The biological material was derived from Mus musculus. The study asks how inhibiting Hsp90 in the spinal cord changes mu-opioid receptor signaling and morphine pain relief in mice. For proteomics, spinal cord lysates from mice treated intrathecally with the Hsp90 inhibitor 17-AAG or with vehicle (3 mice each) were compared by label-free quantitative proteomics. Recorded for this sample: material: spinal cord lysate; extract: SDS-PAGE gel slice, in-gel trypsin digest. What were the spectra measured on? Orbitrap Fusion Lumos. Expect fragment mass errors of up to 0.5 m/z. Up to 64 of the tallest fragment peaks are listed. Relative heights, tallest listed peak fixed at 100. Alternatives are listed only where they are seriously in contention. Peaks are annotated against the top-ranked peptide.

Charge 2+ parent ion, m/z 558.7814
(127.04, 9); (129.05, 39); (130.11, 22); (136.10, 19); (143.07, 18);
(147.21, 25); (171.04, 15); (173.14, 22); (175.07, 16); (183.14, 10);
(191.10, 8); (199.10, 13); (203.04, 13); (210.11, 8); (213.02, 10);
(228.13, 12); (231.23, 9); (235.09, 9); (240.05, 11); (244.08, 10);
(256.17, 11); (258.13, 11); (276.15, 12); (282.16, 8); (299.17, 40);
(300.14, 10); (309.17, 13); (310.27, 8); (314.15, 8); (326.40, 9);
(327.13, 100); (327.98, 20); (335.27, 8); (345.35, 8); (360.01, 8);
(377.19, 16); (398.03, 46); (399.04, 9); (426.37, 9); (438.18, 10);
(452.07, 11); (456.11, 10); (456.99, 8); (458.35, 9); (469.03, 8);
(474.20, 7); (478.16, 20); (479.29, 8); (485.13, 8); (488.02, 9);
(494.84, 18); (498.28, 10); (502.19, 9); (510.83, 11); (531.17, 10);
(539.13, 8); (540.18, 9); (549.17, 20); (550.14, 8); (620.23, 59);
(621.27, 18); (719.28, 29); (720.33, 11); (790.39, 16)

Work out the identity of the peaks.
mz,ion
147.21,y1
276.15,y2
377.19,y3
478.16,y4
549.17,y5
620.23,y6
719.28,y7
790.39,y8
199.10,b2
256.17,b3
327.13,b4
398.03,b5
129.05,y1-H2O
258.13,y2-H2O
309.17,b4-H2O
171.04,a2
228.13,a3
299.17,a4
399.04,b5 M+1
479.29,y4 M+1
550.14,y5 M+1
720.33,y7 M+1

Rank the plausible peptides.
  (-17.03)-QSGAAVAATTEK [99%]

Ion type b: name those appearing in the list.
b2, b3, b4 and b5.

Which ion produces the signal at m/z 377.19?
m/z 377.19 represents y3, namely the last 3 residues (TEK), charge 1+.